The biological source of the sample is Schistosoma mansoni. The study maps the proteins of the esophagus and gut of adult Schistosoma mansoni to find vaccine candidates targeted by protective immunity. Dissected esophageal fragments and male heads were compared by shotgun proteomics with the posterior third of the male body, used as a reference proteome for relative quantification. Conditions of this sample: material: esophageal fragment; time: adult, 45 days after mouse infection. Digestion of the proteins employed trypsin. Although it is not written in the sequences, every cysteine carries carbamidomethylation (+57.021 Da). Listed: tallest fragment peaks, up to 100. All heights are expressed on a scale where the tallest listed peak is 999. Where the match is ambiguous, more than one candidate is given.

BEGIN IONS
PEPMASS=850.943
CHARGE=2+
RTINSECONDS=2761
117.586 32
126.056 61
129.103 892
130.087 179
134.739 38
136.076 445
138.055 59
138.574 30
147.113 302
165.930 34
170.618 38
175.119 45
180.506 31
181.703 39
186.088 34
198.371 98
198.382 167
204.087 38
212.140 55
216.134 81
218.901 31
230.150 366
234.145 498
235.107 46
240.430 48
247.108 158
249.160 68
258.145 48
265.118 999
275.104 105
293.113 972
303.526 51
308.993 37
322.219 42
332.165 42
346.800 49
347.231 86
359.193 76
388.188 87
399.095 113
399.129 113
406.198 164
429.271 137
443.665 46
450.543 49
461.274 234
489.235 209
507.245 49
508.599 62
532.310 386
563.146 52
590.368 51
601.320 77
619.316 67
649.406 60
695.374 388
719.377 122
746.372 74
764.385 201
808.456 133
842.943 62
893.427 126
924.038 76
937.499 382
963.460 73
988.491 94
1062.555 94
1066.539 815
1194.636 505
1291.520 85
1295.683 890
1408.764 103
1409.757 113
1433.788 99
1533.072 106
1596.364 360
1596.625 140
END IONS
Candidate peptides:
* EYITKEELYANLSK (prob. 99%)
Modified residues: none | Matched intensity: 76% | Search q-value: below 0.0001 | Protein's organism: Schistosoma mansoni | Precursor neutral mass: 1699.871 Da
Assigned peaks:
129.103,y1-H2O+
130.087,y1-NH3+
136.076,imm. Y
147.113,y1+
186.088,int(AN)
212.140,int(TK-H2O)
216.134,y2-H2O+
230.150,int(TK)
234.145,y2+
235.107,int(YA)
258.145,int(KE)
265.118,a2+
275.104,b2-H2O+
293.113,b2+
347.231,y3+
359.193,int(TKE)
388.188,b3-H2O+
406.198,b3+
461.274,y4+
489.235,b4-H2O+
507.245,b4+
532.310,y5+
695.374,y6+
746.372,b6-H2O+
764.385,b6+
808.456,y7+
893.427,b7+
937.499,y8+
988.491,b8-H2O+
1066.539,y9+
1194.636,y10+
1295.683,y11+
1408.764,y12+
1409.757,y12+ isotope